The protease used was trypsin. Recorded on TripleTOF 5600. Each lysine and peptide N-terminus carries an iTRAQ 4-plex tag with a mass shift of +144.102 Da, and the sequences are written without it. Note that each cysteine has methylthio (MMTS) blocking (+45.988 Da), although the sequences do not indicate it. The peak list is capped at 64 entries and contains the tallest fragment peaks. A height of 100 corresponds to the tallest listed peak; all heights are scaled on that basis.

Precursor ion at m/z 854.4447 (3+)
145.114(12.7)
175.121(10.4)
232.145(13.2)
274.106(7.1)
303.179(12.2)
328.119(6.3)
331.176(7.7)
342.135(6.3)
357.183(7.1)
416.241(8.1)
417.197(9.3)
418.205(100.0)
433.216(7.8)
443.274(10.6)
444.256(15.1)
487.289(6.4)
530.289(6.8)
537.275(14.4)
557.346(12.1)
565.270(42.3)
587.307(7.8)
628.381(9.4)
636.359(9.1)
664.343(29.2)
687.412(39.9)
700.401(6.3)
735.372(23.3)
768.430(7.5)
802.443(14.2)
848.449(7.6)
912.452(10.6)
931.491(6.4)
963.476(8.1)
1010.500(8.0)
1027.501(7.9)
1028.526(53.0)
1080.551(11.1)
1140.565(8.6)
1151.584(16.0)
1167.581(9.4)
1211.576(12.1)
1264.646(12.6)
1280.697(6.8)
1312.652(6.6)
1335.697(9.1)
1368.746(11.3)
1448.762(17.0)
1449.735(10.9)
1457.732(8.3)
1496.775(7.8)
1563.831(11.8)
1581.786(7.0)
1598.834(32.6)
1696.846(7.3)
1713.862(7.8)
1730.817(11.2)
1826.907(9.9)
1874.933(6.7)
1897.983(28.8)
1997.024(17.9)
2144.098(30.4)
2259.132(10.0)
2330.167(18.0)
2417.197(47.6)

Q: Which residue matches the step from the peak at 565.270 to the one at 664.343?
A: That is a gap of 99.073, so it matches valine (V) (residue mass 99.068).

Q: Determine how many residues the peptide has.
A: It contains 22 residues.

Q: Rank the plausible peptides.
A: SADFVALDTEALRPEDTVLAQR (confidence 99%)

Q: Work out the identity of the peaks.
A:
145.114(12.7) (?)
175.121(10.4) (y1)
232.145(13.2) (b1)
274.106(7.1) (?)
303.179(12.2) (b2)
328.119(6.3) (?)
331.176(7.7) (?)
342.135(6.3) (?)
357.183(7.1) (y3-NH3)
416.241(8.1) (?)
417.197(9.3) (?)
418.205(100.0) (b3)
433.216(7.8) (?)
443.274(10.6) (?)
444.256(15.1) (?)
487.289(6.4) (y4)
530.289(6.8) (?)
537.275(14.4) (a4)
557.346(12.1) (?)
565.270(42.3) (b4)
587.307(7.8) (?)
628.381(9.4) (?)
636.359(9.1) (?)
664.343(29.2) (b5)
687.412(39.9) (y6)
700.401(6.3) (?)
735.372(23.3) (b6)
768.430(7.5) (?)
802.443(14.2) (y7)
848.449(7.6) (b7)
912.452(10.6) (?)
931.491(6.4) (y8)
963.476(8.1) (b8)
1010.500(8.0) (y9-H2O)
1027.501(7.9) (?)
1028.526(53.0) (y9)
1080.551(11.1) (?)
1140.565(8.6) (?)
1151.584(16.0) (?)
1167.581(9.4) (y10-NH3)
1211.576(12.1) (?)
1264.646(12.6) (?)
1280.697(6.8) (y11-NH3)
1312.652(6.6) (?)
1335.697(9.1) (?)
1368.746(11.3) (y12)
1448.762(17.0) (?)
1449.735(10.9) (?)
1457.732(8.3) (?)
1496.775(7.8) (?)
1563.831(11.8) (?)
1581.786(7.0) (y14-NH3)
1598.834(32.6) (y14)
1696.846(7.3) (y15-NH3)
1713.862(7.8) (y15)
1730.817(11.2) (?)
1826.907(9.9) (?)
1874.933(6.7) (b16)
1897.983(28.8) (y17)
1997.024(17.9) (y18)
2144.098(30.4) (y19)
2259.132(10.0) (b20)
2330.167(18.0) (y21)
2417.197(47.6) (?)

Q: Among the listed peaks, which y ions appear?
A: y1, y4, y6, y7, y8, y9, y12, y14, y15, y17, y18, y19 and y21.

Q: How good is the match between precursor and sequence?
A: Against the calculated m/z of 854.4491, the error is -5.2 ppm.

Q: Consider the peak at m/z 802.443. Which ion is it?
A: m/z 802.443 is due to y7, that is, the last 7 residues (DTVLAQR), charge 1+.